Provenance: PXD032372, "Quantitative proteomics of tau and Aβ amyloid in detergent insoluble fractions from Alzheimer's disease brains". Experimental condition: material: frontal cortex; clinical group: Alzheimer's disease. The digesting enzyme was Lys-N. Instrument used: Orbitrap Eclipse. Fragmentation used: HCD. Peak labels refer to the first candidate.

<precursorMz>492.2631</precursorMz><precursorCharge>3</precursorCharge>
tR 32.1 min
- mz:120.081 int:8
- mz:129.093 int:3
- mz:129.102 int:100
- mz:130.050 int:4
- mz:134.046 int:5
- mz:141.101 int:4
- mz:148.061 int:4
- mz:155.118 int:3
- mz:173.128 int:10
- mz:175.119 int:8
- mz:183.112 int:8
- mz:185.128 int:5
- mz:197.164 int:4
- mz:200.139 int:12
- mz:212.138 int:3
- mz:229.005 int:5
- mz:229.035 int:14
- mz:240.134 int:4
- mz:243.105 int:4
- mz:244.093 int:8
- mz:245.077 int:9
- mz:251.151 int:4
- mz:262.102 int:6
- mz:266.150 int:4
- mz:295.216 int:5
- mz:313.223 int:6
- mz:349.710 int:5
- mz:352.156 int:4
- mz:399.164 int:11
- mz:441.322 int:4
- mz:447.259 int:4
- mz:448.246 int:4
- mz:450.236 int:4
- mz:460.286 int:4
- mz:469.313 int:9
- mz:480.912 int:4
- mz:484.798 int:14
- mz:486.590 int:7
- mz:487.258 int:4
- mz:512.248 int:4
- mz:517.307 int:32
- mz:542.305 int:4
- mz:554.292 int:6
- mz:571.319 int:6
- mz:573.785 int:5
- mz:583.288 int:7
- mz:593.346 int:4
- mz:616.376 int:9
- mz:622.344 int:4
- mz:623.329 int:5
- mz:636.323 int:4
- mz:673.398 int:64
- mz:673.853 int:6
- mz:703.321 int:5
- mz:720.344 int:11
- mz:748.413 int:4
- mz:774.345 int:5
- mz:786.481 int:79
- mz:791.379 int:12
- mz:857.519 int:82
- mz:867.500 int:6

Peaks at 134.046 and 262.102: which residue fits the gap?
A residue mass of 128.059, that of glutamine (Q), matches the observed gap of 128.056.

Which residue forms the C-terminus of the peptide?
It is aspartate (D).

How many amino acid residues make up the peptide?
13 residues long.

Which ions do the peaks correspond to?
791.38,y7
720.34,y6
399.16,y3
245.08,y2-NH3
244.09,y2-H2O
486.59,precursor-NH3+++
583.29,y5
571.32,b5
673.85,y12++
262.10,y2
554.29,b5-NH3
623.33,y11++
573.79,y10++
774.35,y7-NH3
703.32,y6-NH3
134.05,y1
512.25,y4
352.16,y6-NH3++
212.14,b2-H2O

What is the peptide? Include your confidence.
KTVNQLAHALHQD
Reliability: 0.99

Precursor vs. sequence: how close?
Error in ppm: -0.9 (calculated m/z 492.2636).

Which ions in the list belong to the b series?
b5.